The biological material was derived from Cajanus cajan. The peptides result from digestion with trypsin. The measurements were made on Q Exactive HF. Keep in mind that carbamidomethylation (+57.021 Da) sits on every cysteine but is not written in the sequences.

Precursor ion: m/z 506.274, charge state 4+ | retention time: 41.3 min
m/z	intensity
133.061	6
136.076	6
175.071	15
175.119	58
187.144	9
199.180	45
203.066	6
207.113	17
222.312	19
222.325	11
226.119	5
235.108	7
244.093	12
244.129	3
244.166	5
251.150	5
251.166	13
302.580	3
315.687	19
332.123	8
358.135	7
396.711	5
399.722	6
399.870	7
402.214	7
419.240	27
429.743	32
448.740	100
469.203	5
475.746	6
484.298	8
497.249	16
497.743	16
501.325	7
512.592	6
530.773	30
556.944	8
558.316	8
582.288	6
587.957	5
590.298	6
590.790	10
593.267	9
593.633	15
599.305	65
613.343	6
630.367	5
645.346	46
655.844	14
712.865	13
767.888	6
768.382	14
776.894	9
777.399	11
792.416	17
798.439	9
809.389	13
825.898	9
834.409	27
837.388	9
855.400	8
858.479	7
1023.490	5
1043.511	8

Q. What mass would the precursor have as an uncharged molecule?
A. 2021.067 Da, the result of (m/z minus 1.00728) times 4.

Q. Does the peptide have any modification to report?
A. Modifications to report: none.

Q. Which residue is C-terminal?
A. Arginine, written R.

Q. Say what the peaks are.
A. 175.071 (SD-CO internal); 175.119 (y1); 199.180 (a2); 203.066 (SD internal); 244.093 (DQ internal); 244.129 (KD internal); 251.150 (LH internal); 251.166 (y4++); 315.687 (y5++); 358.135 (DQN internal); 399.870 (y10+++); 429.743 (y7++); 484.298 (y4-NH3); 501.325 (y4); 530.773 (y9++); 590.298 (y10-H2O++); 590.790 (y10-NH3++); 599.305 (y10++); 613.343 (y5-NH3); 630.367 (y5); 655.844 (y11++); 712.865 (y12++); 767.888 (y13-H2O++); 768.382 (y13-NH3++); 776.894 (y13++); 777.399 (y13++ isotope); 825.898 (y14-NH3++); 834.409 (y14++); 858.479 (y7); 1043.511 (y9-NH3)

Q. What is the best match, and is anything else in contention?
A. LIKDQNLHSDVEEGIRR
Reliability: 99%
Competing matches: none in contention

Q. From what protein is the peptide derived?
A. 2-oxoglutarate dehydrogenase, mitochondrial (KK1_027441, A0A151S7H9), residues 799 to 815.

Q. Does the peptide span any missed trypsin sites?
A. Yes, 2: after K3 and R16.